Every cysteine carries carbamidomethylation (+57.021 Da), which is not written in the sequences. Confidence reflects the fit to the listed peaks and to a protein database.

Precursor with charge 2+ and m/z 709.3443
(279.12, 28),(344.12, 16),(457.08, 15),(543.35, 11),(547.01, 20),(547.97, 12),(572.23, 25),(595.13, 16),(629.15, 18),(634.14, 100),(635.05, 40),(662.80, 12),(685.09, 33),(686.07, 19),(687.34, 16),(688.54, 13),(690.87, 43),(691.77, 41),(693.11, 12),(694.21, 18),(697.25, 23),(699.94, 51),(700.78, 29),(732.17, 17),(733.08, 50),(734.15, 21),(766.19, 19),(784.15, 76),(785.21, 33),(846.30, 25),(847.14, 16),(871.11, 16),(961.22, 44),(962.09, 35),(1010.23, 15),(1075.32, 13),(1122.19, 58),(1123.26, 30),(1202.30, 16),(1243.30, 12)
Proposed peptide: DDLLDLVSDQER (99%)
Elemental formula: C58H96N16O25; Monoisotopic mass: 1416.6733 Da; Backbone bonds with an ion: 7 of 11; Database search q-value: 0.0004; Measured neutral mass: 1416.674 Da; Residues whose order the peaks leave open: D1-L3, D9-E11
Ion assignments: 344.12: b3, 457.08: b4, 547.01: y4, 572.23: b5, 634.14: y5, 635.05: y5 M+1, 685.09: b6, 699.94: p-H2O++, 733.08: y6, 734.15: y6 M+1, 766.19: b7-H2O, 784.15: b7, 785.21: b7 M+1, 846.30: y7, 847.14: y7 M+1, 871.11: b8, 961.22: y8, 1243.30: b11

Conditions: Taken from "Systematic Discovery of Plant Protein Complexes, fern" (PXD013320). The sample material stems from Ceratopteris richardii. Digestion enzyme: trypsin. Mass spectrometer used: Orbitrap Fusion. The fragment scans are low resolution (about ±0.5 m/z).